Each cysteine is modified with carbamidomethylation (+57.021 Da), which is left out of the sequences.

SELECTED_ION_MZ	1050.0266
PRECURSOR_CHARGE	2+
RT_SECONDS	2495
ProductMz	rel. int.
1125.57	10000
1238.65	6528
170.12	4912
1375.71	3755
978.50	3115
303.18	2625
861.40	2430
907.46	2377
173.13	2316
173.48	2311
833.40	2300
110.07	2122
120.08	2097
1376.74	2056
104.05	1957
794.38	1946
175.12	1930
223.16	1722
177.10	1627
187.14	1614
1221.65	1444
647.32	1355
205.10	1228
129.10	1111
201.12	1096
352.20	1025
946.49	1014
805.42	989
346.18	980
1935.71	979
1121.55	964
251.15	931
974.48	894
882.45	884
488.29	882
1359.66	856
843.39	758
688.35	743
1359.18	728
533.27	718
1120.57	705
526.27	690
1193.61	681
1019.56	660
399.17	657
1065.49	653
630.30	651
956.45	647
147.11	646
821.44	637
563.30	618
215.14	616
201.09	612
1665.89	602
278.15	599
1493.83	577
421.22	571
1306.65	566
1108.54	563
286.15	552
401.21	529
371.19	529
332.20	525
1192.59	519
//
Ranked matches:
- GFMSSK[hydroxyisobutyryl]HIFALFNTEQR | 0.90
Modifications: hydroxyisobutyrylation on K6
Error: +3.8 ppm
Explained intensity: 66%
Bonds covered: 12 of 16
From protein: Dynamin-1 (Dnm1, P39053)
Precursor neutral mass: 2098.039 Da
Residues the ladder does not order: G1-F2, S4-K6, T14-E15
Identified fragments:
ion	m/z
imm. M	104.05
imm. H	110.07
imm. F	120.08
y1	175.12
a2	177.10
b2	205.10
internal-HI-CO	223.16
internal-HI	251.15
y2-NH3	286.15
y2	303.18
internal-IFA	332.20
internal-K[hydroxyisobutyryl]H	352.20
internal-SSK[hydroxyisobutyryl]H	526.27
y4	533.27
y5-NH3	630.30
y5	647.32
y11++	688.35
y6	794.38
a7	833.40
b7-H2O	843.39
b7	861.40
y14++	882.45
y7	907.46
b8-H2O	956.45
b8	974.48
y8	978.50
y9-NH3	1108.54
b9	1121.55
y9	1125.57
b10	1192.59
y10-NH3	1221.65
y10	1238.65
y11	1375.71

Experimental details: Sample organism: Mus musculus. Enzyme: trypsin. Spectra were acquired by HCD fragmentation; the instrument was Q Exactive Plus.